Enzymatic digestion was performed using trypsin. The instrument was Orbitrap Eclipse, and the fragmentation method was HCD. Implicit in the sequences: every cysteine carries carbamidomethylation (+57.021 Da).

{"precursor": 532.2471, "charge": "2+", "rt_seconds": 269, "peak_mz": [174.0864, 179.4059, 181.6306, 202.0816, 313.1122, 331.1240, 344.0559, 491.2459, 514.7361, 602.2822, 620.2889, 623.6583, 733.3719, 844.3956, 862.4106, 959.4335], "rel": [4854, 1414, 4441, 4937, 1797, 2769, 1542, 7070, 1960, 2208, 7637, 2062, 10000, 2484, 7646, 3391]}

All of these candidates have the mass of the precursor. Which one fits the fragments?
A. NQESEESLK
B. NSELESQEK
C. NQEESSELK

B: NSELESQEK.

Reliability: 0.99
Peak annotations: 491.25 is y4 | 620.29 is y5 | 733.37 is y6 | 862.41 is y7 | 202.08 is b2 | 331.12 is b3 | 602.28 is y5-H2O | 844.40 is y7-H2O | 313.11 is b3-H2O | 174.09 is a2